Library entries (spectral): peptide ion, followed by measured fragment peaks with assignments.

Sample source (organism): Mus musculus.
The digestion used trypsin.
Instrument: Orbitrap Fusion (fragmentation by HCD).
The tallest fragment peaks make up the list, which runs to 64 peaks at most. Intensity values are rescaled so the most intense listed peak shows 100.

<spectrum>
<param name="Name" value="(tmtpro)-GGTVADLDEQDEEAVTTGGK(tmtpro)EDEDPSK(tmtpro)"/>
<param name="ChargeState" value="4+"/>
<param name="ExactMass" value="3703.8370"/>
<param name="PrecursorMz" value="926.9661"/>
<peaks>
<p MZ="173.5022" intensity="33.2"/>
<p MZ="201.1238" intensity="7.0" label="int TV"/>
<p MZ="217.0823" intensity="8.1" label="int DE-CO"/>
<p MZ="227.0667" intensity="5.7" label="int DE-H2O"/>
<p MZ="229.1187" intensity="7.1" label="int DL"/>
<p MZ="230.1706" intensity="14.0"/>
<p MZ="240.0978" intensity="6.1"/>
<p MZ="241.0827" intensity="5.2" label="int EE-H2O"/>
<p MZ="244.0934" intensity="10.7" label="int QD"/>
<p MZ="245.0775" intensity="27.2" label="int DE"/>
<p MZ="259.0934" intensity="7.6" label="int EE"/>
<p MZ="305.2156" intensity="7.4" label="tag ion"/>
<p MZ="310.1912" intensity="6.4"/>
<p MZ="318.2072" intensity="16.6" label="y_3(2+)"/>
<p MZ="345.7098" intensity="7.7"/>
<p MZ="355.1260" intensity="15.4" label="int DEQ-H2O"/>
<p MZ="356.1096" intensity="9.0" label="int DEE-H2O"/>
<p MZ="362.2366" intensity="5.6" label="b_1"/>
<p MZ="373.1360" intensity="14.6" label="int DEQ"/>
<p MZ="374.1200" intensity="7.6" label="int DEE"/>
<p MZ="388.2892" intensity="9.1"/>
<p MZ="419.2575" intensity="5.3" label="b_2"/>
<p MZ="451.3214" intensity="28.0" label="y_1"/>
<p MZ="459.7666" intensity="8.8"/>
<p MZ="470.1524" intensity="5.3"/>
<p MZ="488.1647" intensity="8.1" label="int DEQD"/>
<p MZ="502.1797" intensity="8.3" label="int EQDE"/>
<p MZ="520.3078" intensity="26.6" label="b_3"/>
<p MZ="538.3533" intensity="11.8" label="y_2"/>
<p MZ="547.3527" intensity="4.9" label="int GGK(tmtpro)"/>
<p MZ="581.7984" intensity="5.0"/>
<p MZ="619.3751" intensity="56.5" label="b_4"/>
<p MZ="635.4068" intensity="100.0" label="y_3"/>
<p MZ="690.4124" intensity="41.2" label="b_5"/>
<p MZ="703.3419" intensity="6.5"/>
<p MZ="749.4490" intensity="5.3"/>
<p MZ="750.4325" intensity="11.9" label="y_4"/>
<p MZ="764.4480" intensity="5.4"/>
<p MZ="805.4393" intensity="78.0" label="b_6"/>
<p MZ="835.4498" intensity="35.0" label="y_10(2+)"/>
<p MZ="878.4990" intensity="7.7"/>
<p MZ="879.4775" intensity="6.4" label="y_5"/>
<p MZ="885.9730" intensity="15.9" label="y_11(2+)"/>
<p MZ="895.4658" intensity="13.9"/>
<p MZ="914.4761" intensity="5.6"/>
<p MZ="918.5231" intensity="58.2" label="b_7"/>
<p MZ="936.4982" intensity="50.3" label="y_12(2+)"/>
<p MZ="978.4757" intensity="7.8"/>
<p MZ="986.0331" intensity="14.6" label="y_13(2+)"/>
<p MZ="986.5308" intensity="20.9" label="y_13(2+) iso1"/>
<p MZ="993.5244" intensity="5.2"/>
<p MZ="994.5084" intensity="6.2" label="y_6"/>
<p MZ="1021.5491" intensity="15.6" label="y_14(2+)"/>
<p MZ="1033.5496" intensity="48.9" label="b_8"/>
<p MZ="1035.4944" intensity="10.2"/>
<p MZ="1134.6008" intensity="4.9" label="a_9"/>
<p MZ="1136.5416" intensity="11.0"/>
<p MZ="1151.0953" intensity="8.5"/>
<p MZ="1162.5929" intensity="32.8" label="b_9"/>
<p MZ="1208.6066" intensity="8.4"/>
<p MZ="1237.5891" intensity="18.5"/>
<p MZ="1290.6500" intensity="15.5" label="b_10"/>
<p MZ="1405.6763" intensity="7.2" label="b_11"/>
<p MZ="1407.6855" intensity="7.1"/>
</peaks>
</spectrum>
Confidence: very high, 99%

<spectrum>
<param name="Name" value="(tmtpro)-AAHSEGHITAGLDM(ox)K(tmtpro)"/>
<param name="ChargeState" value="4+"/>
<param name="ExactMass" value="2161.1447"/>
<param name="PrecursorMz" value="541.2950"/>
<peaks>
<p MZ="110.0715" intensity="48.4" label="immonium H"/>
<p MZ="136.0759" intensity="6.9"/>
<p MZ="140.8887" intensity="5.5"/>
<p MZ="167.0932" intensity="6.6"/>
<p MZ="173.4943" intensity="37.2"/>
<p MZ="173.5042" intensity="42.0"/>
<p MZ="175.1194" intensity="13.0"/>
<p MZ="182.0450" intensity="14.1"/>
<p MZ="194.6487" intensity="5.9"/>
<p MZ="251.1510" intensity="8.9" label="int HI"/>
<p MZ="267.1808" intensity="6.4"/>
<p MZ="267.6828" intensity="20.9"/>
<p MZ="288.2043" intensity="8.8"/>
<p MZ="292.6785" intensity="20.9" label="b_3(2+)"/>
<p MZ="303.1730" intensity="6.4"/>
<p MZ="303.6737" intensity="8.6"/>
<p MZ="305.2153" intensity="24.8" label="tag ion"/>
<p MZ="313.1800" intensity="6.0"/>
<p MZ="316.1904" intensity="9.3"/>
<p MZ="322.8415" intensity="13.7"/>
<p MZ="323.2264" intensity="16.8"/>
<p MZ="325.1962" intensity="13.5"/>
<p MZ="327.1901" intensity="6.1" label="b_4-H2O(2+)"/>
<p MZ="332.1738" intensity="6.0" label="b_7(3+)"/>
<p MZ="336.1952" intensity="14.8" label="b_4(2+)"/>
<p MZ="376.2542" intensity="10.1" label="b_1"/>
<p MZ="388.2893" intensity="20.0"/>
<p MZ="397.5477" intensity="35.4"/>
<p MZ="403.5511" intensity="12.7" label="b_9(3+)"/>
<p MZ="411.8942" intensity="9.2"/>
<p MZ="421.2252" intensity="7.4"/>
<p MZ="427.2299" intensity="7.9" label="b_10(3+)"/>
<p MZ="429.2269" intensity="21.1" label="b_6(2+)"/>
<p MZ="440.2325" intensity="8.1"/>
<p MZ="446.2372" intensity="18.2" label="b_11(3+)"/>
<p MZ="447.2901" intensity="21.9" label="b_2"/>
<p MZ="451.3216" intensity="76.1" label="y_1"/>
<p MZ="474.7549" intensity="19.5"/>
<p MZ="477.1712" intensity="7.0"/>
<p MZ="477.2189" intensity="7.3"/>
<p MZ="483.2547" intensity="11.5"/>
<p MZ="483.7227" intensity="9.6"/>
<p MZ="483.7590" intensity="100.0"/>
<p MZ="494.8877" intensity="6.3"/>
<p MZ="497.7571" intensity="98.6" label="b_7(2+)"/>
<p MZ="520.7925" intensity="10.7"/>
<p MZ="522.2721" intensity="8.1" label="b_13(3+)"/>
<p MZ="534.3602" intensity="12.8" label="y_2-CH4SO"/>
<p MZ="554.2994" intensity="18.0" label="b_8(2+)"/>
<p MZ="584.3492" intensity="11.5" label="b_3"/>
<p MZ="595.8177" intensity="18.6" label="b_9-H2O(2+)"/>
<p MZ="598.3585" intensity="12.4" label="y_2"/>
<p MZ="604.8225" intensity="12.8" label="b_9(2+)"/>
<p MZ="640.3433" intensity="12.1" label="b_10(2+)"/>
<p MZ="649.3853" intensity="23.1" label="y_3-CH4SO"/>
<p MZ="668.8526" intensity="37.6" label="b_11(2+)"/>
<p MZ="713.3826" intensity="7.7" label="y_3"/>
<p MZ="743.4214" intensity="9.0"/>
<p MZ="773.9165" intensity="7.1"/>
<p MZ="782.9039" intensity="11.7" label="b_13(2+)"/>
<p MZ="832.4577" intensity="8.7"/>
<p MZ="857.4474" intensity="22.9" label="b_6"/>
<p MZ="1163.9097" intensity="6.4"/>
<p MZ="1806.9670" intensity="6.8"/>
</peaks>
</spectrum>
Confidence: very high, 99%

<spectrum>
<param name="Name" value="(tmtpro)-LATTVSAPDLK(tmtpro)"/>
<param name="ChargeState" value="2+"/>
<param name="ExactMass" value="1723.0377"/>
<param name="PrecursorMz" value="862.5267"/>
<peaks>
<p MZ="102.0548" intensity="4.2"/>
<p MZ="103.9037" intensity="4.0"/>
<p MZ="125.5885" intensity="5.1"/>
<p MZ="167.9857" intensity="7.2"/>
<p MZ="173.4976" intensity="100.0"/>
<p MZ="173.5066" intensity="11.2"/>
<p MZ="175.1189" intensity="8.6"/>
<p MZ="178.2147" intensity="6.5"/>
<p MZ="179.1704" intensity="6.6"/>
<p MZ="196.8097" intensity="6.1"/>
<p MZ="198.3380" intensity="6.5"/>
<p MZ="201.5996" intensity="5.5"/>
<p MZ="230.1711" intensity="20.7"/>
<p MZ="248.7753" intensity="6.8"/>
<p MZ="259.0804" intensity="6.5"/>
<p MZ="305.2157" intensity="24.1" label="tag ion"/>
<p MZ="339.9103" intensity="6.7"/>
<p MZ="349.8890" intensity="7.4"/>
<p MZ="365.5877" intensity="7.3"/>
<p MZ="388.2893" intensity="13.2"/>
<p MZ="390.3049" intensity="22.0" label="a_1"/>
<p MZ="418.2999" intensity="45.7" label="b_1"/>
<p MZ="450.8279" intensity="7.6"/>
<p MZ="451.3222" intensity="52.8" label="y_1"/>
<p MZ="460.2899" intensity="22.6"/>
<p MZ="476.5958" intensity="10.5"/>
<p MZ="489.3372" intensity="26.5" label="b_2"/>
<p MZ="542.8405" intensity="8.5"/>
<p MZ="546.3967" intensity="7.8" label="y_2-H2O"/>
<p MZ="564.4056" intensity="48.2" label="y_2"/>
<p MZ="590.3844" intensity="17.6" label="b_3"/>
<p MZ="673.4280" intensity="9.4" label="b_4-H2O"/>
<p MZ="679.4352" intensity="8.2" label="y_3"/>
<p MZ="691.4340" intensity="33.6" label="b_4"/>
<p MZ="734.3608" intensity="6.8"/>
<p MZ="762.5071" intensity="9.7" label="a_5"/>
<p MZ="772.4909" intensity="10.4" label="b_5-H2O"/>
<p MZ="776.4863" intensity="98.7" label="y_4"/>
<p MZ="776.5621" intensity="11.3"/>
<p MZ="790.5023" intensity="20.7" label="b_5"/>
<p MZ="840.7715" intensity="7.9"/>
<p MZ="847.5238" intensity="25.1" label="y_5"/>
<p MZ="848.4323" intensity="17.3"/>
<p MZ="859.5268" intensity="11.7" label="b_6-H2O"/>
<p MZ="876.4670" intensity="10.1"/>
<p MZ="877.5334" intensity="27.6" label="b_6"/>
<p MZ="930.5616" intensity="27.9" label="b_7-H2O"/>
<p MZ="934.5532" intensity="33.7" label="y_6"/>
<p MZ="948.5722" intensity="24.8" label="b_7"/>
<p MZ="963.4522" intensity="15.4"/>
<p MZ="1056.5490" intensity="8.4"/>
<p MZ="1134.6747" intensity="10.4" label="y_8"/>
<p MZ="1160.6490" intensity="22.6" label="b_9"/>
<p MZ="1215.1594" intensity="9.1"/>
<p MZ="1273.7426" intensity="9.0" label="b_10"/>
<p MZ="1290.6404" intensity="14.5"/>
<p MZ="1306.7488" intensity="10.4" label="y_10"/>
<p MZ="1566.7499" intensity="15.3"/>
<p MZ="1568.9385" intensity="15.4"/>
<p MZ="1569.7445" intensity="10.2"/>
<p MZ="1587.1543" intensity="8.6"/>
</peaks>
</spectrum>
Confidence: very high, 99%

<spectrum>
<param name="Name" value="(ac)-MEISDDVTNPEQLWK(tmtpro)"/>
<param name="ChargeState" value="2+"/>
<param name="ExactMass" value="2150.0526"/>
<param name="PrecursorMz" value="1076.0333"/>
<peaks>
<p MZ="102.0555" intensity="10.5" label="immonium E"/>
<p MZ="104.1771" intensity="5.4"/>
<p MZ="110.0270" intensity="7.1"/>
<p MZ="114.5245" intensity="6.4"/>
<p MZ="116.5030" intensity="8.4"/>
<p MZ="117.1505" intensity="6.9"/>
<p MZ="117.1620" intensity="6.9"/>
<p MZ="120.0806" intensity="6.7"/>
<p MZ="138.0551" intensity="10.8"/>
<p MZ="143.4120" intensity="8.4"/>
<p MZ="146.0636" intensity="17.2" label="a_1"/>
<p MZ="149.5847" intensity="7.5"/>
<p MZ="173.4942" intensity="72.9"/>
<p MZ="173.5039" intensity="100.0"/>
<p MZ="174.0589" intensity="29.5" label="b_1"/>
<p MZ="186.0754" intensity="10.9"/>
<p MZ="201.3589" intensity="10.4"/>
<p MZ="230.1702" intensity="13.8"/>
<p MZ="243.1356" intensity="13.8" label="int EI"/>
<p MZ="303.1018" intensity="82.7" label="b_2"/>
<p MZ="305.2151" intensity="16.4" label="tag ion"/>
<p MZ="318.0931" intensity="14.3" label="int SDD"/>
<p MZ="355.1628" intensity="19.9" label="int PEQ"/>
<p MZ="388.1917" intensity="15.1" label="a_3"/>
<p MZ="388.2895" intensity="21.9"/>
<p MZ="390.3401" intensity="9.9"/>
<p MZ="416.1862" intensity="52.1" label="b_3"/>
<p MZ="431.1792" intensity="26.1" label="int ISDD"/>
<p MZ="451.3219" intensity="99.7" label="y_1"/>
<p MZ="477.0305" intensity="12.4"/>
<p MZ="477.0732" intensity="13.3"/>
<p MZ="503.2180" intensity="22.1" label="b_4"/>
<p MZ="546.6304" intensity="11.5"/>
<p MZ="560.2225" intensity="12.9"/>
<p MZ="571.2650" intensity="11.5"/>
<p MZ="637.4011" intensity="70.4" label="y_2"/>
<p MZ="649.4245" intensity="37.2"/>
<p MZ="679.4005" intensity="16.4"/>
<p MZ="750.4849" intensity="32.3" label="y_3"/>
<p MZ="763.4637" intensity="12.6"/>
<p MZ="792.4814" intensity="26.9"/>
<p MZ="847.9579" intensity="14.1"/>
<p MZ="878.5455" intensity="14.1" label="y_4"/>
<p MZ="1104.6444" intensity="56.2" label="y_6"/>
</peaks>
</spectrum>
Confidence: very high, 99%

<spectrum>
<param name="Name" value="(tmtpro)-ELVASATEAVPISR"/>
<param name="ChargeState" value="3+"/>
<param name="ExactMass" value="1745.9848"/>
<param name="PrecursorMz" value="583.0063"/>
<peaks>
<p MZ="101.0713" intensity="11.8"/>
<p MZ="102.0552" intensity="19.8" label="immonium E"/>
<p MZ="110.0715" intensity="83.6"/>
<p MZ="136.0761" intensity="16.5"/>
<p MZ="173.4979" intensity="75.8"/>
<p MZ="175.1193" intensity="38.0" label="y_1"/>
<p MZ="187.0720" intensity="18.2"/>
<p MZ="212.1031" intensity="12.1" label="int ASA-H2O"/>
<p MZ="213.0876" intensity="13.5"/>
<p MZ="223.1556" intensity="12.3"/>
<p MZ="230.1139" intensity="27.8" label="int ASA"/>
<p MZ="230.1705" intensity="11.7"/>
<p MZ="236.6484" intensity="12.1" label="y_4(2+)"/>
<p MZ="242.1143" intensity="19.2"/>
<p MZ="251.1507" intensity="13.4"/>
<p MZ="270.1093" intensity="14.7"/>
<p MZ="274.1883" intensity="40.8"/>
<p MZ="305.2161" intensity="18.2" label="tag ion"/>
<p MZ="323.2172" intensity="14.9"/>
<p MZ="359.2281" intensity="15.4"/>
<p MZ="376.2891" intensity="15.1"/>
<p MZ="393.7386" intensity="12.1"/>
<p MZ="402.7443" intensity="12.6"/>
<p MZ="403.2307" intensity="13.3"/>
<p MZ="404.2844" intensity="40.1"/>
<p MZ="429.2576" intensity="16.9"/>
<p MZ="434.2589" intensity="36.0" label="b_1"/>
<p MZ="437.7708" intensity="13.9"/>
<p MZ="451.3218" intensity="64.4"/>
<p MZ="455.2621" intensity="19.9" label="y_4-NH3"/>
<p MZ="472.2892" intensity="69.0" label="y_4"/>
<p MZ="475.3224" intensity="100.0"/>
<p MZ="479.7819" intensity="14.0"/>
<p MZ="492.2795" intensity="44.2"/>
<p MZ="531.2908" intensity="60.7"/>
<p MZ="538.3541" intensity="38.4"/>
<p MZ="547.3431" intensity="70.1" label="b_2"/>
<p MZ="571.3585" intensity="28.4" label="y_5"/>
<p MZ="588.4069" intensity="83.1"/>
<p MZ="620.3232" intensity="46.9"/>
<p MZ="630.3589" intensity="96.2"/>
<p MZ="642.3947" intensity="43.8" label="y_6"/>
<p MZ="645.4279" intensity="61.3"/>
<p MZ="646.4141" intensity="82.0" label="b_3"/>
<p MZ="651.4378" intensity="42.3"/>
<p MZ="717.4492" intensity="46.3" label="b_4"/>
<p MZ="732.4076" intensity="15.6"/>
<p MZ="733.4081" intensity="78.8"/>
<p MZ="743.4426" intensity="74.5"/>
<p MZ="746.4765" intensity="12.7"/>
<p MZ="764.5216" intensity="27.9"/>
<p MZ="771.4385" intensity="26.9" label="y_7"/>
<p MZ="774.4713" intensity="75.2"/>
<p MZ="786.4700" intensity="25.4" label="b_5-H2O"/>
<p MZ="804.4820" intensity="18.2" label="b_5"/>
<p MZ="846.4918" intensity="91.4"/>
<p MZ="854.4734" intensity="19.6" label="y_8-H2O"/>
<p MZ="857.5050" intensity="16.2" label="b_6-H2O"/>
<p MZ="871.5025" intensity="31.4"/>
<p MZ="872.4897" intensity="34.4" label="y_8"/>
<p MZ="875.5115" intensity="11.1" label="b_6"/>
<p MZ="901.5809" intensity="14.3"/>
<p MZ="943.5248" intensity="12.5" label="y_9"/>
<p MZ="972.5515" intensity="20.0"/>
</peaks>
</spectrum>
Confidence: high, 90%